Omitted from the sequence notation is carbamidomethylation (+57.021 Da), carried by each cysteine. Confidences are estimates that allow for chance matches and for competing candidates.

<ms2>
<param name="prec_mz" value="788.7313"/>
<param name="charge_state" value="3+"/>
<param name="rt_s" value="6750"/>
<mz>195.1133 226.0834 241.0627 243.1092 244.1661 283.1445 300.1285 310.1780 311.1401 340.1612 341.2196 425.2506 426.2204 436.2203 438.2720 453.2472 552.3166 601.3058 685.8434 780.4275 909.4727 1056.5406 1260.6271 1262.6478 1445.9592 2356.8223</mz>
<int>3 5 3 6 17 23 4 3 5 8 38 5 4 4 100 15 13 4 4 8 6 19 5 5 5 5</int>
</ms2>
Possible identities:
  YFPAGNIVNQGFFEENVPPPK 0.90
Modifications: none
Elemental formula: C112H158N26O31
Precursor mass error: +5.7 ppm
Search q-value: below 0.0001
Source protein: Golgi-associated plant pathogenesis-related protein 1 (Glipr2, Q9CYL5)
Neutral mass: 2363.172 Da
Residues whose order the peaks leave open: Y1-F2, P3-Q10, G11-F12, E15-V17, P20-K21
Fragment matches:
438.2720 y4
341.2196 y3
283.1445 a2
1056.5406 y9
244.1661 y2
453.2472 PAGNI internal
552.3166 PAGNIV internal
780.4275 y7
340.1612 PAGN internal
909.4727 y8
243.1092 NQ internal
1260.6271 y11
311.1401 b2
685.8434 y12-H2O^2
300.1285 NQG internal
195.1133 PP internal

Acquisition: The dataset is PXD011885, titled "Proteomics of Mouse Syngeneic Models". Sample: Mus musculus. The sample: strain: F9; tumor type: teratocarcinoma; extract: membrane-enriched fraction. The proteins underwent trypsin digestion. Recorded with HCD fragmentation (instrument: Q Exactive).